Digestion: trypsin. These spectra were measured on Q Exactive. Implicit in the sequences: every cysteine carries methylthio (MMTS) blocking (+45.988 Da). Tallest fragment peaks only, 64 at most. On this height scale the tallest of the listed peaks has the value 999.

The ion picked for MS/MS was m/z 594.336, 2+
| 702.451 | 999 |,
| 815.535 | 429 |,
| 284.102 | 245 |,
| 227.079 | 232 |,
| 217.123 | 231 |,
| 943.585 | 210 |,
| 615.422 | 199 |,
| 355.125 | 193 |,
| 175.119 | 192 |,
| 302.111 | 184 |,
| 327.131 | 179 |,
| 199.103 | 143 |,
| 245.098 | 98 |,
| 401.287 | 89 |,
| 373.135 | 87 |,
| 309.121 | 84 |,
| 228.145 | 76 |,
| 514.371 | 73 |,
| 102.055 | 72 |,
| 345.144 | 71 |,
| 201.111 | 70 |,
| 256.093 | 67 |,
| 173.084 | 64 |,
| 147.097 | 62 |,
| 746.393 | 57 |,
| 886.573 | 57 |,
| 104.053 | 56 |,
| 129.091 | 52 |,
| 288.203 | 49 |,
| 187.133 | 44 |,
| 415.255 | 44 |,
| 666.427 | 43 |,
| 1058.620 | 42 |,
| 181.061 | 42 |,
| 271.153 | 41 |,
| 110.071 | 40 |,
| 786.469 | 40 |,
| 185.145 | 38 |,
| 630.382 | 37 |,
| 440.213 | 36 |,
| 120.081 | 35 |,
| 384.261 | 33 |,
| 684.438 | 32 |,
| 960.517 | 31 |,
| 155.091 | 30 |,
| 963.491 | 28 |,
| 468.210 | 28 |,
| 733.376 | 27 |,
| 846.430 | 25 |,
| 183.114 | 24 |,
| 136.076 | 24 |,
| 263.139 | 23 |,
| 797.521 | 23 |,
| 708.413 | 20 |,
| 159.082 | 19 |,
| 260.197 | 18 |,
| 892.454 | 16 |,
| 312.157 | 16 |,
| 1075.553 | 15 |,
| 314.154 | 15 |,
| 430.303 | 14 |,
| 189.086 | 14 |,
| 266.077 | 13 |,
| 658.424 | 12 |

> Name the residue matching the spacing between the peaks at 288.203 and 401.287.
gap=113.084; residue=leucine or isoleucine (L/I); residue mass=113.084

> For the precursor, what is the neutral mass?
1186.657 Da, where the mass equals 2 times (m/z − 1.00728).

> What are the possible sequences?
EDGAISTILIR (99%)

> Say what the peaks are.
ion	m/z
a1	102.055
y1	175.119
int. ST	189.086
y2	288.203
b4-H2O	355.125
b4	373.135
y3-NH3	384.261
y3	401.287
int. ISTI	415.255
b5-H2O	468.210
y4	514.371
y5	615.422
y6-H2O	684.438
y6	702.451
y7-H2O	797.521
y7	815.535
y8	886.573
y9	943.585
y10	1058.620